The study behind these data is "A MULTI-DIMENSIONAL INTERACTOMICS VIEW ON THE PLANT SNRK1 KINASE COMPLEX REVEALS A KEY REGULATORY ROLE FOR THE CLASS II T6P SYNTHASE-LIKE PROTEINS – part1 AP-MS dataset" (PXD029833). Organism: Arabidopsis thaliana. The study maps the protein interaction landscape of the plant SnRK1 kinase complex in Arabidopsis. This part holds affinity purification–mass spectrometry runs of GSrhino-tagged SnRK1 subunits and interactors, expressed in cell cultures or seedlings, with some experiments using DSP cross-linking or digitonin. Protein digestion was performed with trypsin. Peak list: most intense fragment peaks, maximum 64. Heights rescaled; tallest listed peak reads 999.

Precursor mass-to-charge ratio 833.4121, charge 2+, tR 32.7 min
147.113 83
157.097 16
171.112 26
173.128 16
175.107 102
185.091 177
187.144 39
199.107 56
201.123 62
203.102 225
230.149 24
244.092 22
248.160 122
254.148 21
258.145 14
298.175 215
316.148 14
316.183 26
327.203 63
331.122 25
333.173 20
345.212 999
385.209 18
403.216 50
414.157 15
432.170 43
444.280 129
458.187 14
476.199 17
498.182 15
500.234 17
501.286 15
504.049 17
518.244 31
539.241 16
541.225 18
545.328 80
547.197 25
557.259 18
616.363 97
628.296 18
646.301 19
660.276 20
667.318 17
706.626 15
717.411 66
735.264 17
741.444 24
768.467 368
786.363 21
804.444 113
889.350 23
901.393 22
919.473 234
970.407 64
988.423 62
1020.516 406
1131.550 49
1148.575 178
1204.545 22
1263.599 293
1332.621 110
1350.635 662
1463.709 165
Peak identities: 147.113 = y1, 171.112 = int. PT-CO, 173.128 = int. IS-CO, 175.107 = a2, 185.091 = b2-H2O, 199.107 = int. PT, 201.123 = int. IS, 203.102 = b2, 230.149 = y2-H2O, 244.092 = int. DQ, 248.160 = y2, 298.175 = b3-H2O, 316.148 = int. ISD, 316.183 = b3, 327.203 = y3-H2O, 331.122 = int. SDQ, 345.212 = y3, 385.209 = b4-H2O, 403.216 = b4, 432.170 = int. SDQT, 444.280 = y4, 500.234 = b5-H2O, 518.244 = b5, 545.328 = y5, 616.363 = y6, 628.296 = b6-H2O, 646.301 = b6, 717.411 = y7, 804.444 = y8, 919.473 = y9, 1020.516 = y10, 1131.550 = y11-NH3, 1148.575 = y11, 1263.599 = y12, 1332.621 = y13-H2O, 1350.635 = y13, 1463.709 = y14
Likeliest peptide: TTISDQTDSTATVPTK
Confidence in the match: 99%
Calculated monoisotopic mass: 1664.8105 Da | Bonds covered: 14 of 15 | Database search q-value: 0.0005 | Peptide ends: one end was not made by the enzyme